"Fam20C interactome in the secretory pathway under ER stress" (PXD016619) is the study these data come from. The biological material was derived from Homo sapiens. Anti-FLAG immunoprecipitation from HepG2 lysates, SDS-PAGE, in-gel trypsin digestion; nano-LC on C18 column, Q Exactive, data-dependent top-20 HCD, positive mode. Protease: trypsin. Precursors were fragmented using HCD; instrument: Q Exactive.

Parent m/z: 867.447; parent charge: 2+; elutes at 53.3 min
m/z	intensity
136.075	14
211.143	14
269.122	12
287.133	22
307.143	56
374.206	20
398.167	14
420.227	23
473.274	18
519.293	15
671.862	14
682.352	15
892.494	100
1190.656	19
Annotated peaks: 136.075 is immonium Y, 211.143 is internal PI, 269.122 is b3-H2O, 287.133 is b3, 307.143 is y2, 374.206 is internal PIY, 398.167 is b4-NH3, 420.227 is y3, 473.274 is internal VPIY, 519.293 is y4, 682.352 is y5, 892.494 is y7, 1190.656 is y11
Assignment: QGTQEGAAVPIYVIC[+57.0215]K
Match probability: 90%
Competing matches: none found
Molecular formula: C76H124N20O24S; Backbone bonds with an ion: 7 of 15; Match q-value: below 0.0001; From protein: Adenylyltransferase and sulfurtransferase MOCS3 (MOCS3, O95396); Measured neutral mass: 1732.879 Da